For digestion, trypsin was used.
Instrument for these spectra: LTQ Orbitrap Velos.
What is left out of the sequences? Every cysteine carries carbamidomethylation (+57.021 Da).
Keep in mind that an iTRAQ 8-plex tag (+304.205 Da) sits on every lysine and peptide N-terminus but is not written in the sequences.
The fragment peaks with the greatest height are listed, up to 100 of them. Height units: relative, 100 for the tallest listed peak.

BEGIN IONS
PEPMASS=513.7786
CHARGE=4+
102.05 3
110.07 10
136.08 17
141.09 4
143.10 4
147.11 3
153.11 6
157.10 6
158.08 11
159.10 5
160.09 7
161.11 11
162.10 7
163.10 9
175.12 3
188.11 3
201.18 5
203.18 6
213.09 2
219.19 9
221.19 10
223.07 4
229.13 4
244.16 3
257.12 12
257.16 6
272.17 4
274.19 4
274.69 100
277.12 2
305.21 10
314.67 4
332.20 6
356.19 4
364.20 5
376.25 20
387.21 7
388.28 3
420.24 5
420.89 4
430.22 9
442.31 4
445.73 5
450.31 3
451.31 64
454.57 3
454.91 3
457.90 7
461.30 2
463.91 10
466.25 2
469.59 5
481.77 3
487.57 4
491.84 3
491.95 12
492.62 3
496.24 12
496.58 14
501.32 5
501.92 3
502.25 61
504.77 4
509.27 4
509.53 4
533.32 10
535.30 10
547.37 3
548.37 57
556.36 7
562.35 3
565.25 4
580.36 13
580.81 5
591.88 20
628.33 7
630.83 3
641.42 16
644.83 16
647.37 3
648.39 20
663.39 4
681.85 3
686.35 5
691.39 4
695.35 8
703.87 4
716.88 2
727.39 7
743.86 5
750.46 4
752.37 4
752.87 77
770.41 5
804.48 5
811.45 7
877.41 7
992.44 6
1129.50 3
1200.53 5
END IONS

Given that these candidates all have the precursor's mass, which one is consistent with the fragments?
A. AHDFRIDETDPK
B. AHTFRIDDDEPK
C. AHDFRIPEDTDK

Choose A, AHDFRIDETDPK.

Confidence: very high
Annotation: 451.31 is y1 | 548.37 is y2 | 274.69 is y2^2 | 663.39 is y3 | 332.20 is y3^2 | 770.41 is y10^2 | 376.25 is b1 | 257.16 is b2^2 | 628.33 is b3 | 314.67 is b3^2 | 466.25 is b5^2 | 387.21 is b7^3 | 644.83 is b8^2 | 430.22 is b8^3 | 695.35 is b9^2 | 463.91 is b9^3 | 752.87 is b10^2 | 502.25 is b10^3 | 496.24 is y6-NH3^2 | 630.83 is y8-NH3^2 | 703.87 is y9-H2O^2 | 686.35 is b9-H2O^2 | 743.86 is b10-H2O^2 | 509.27 is prec-H2O^4 | 509.53 is prec-NH3^4 | 102.05 is E immonium | 110.07 is H immonium | 305.21 is intact tag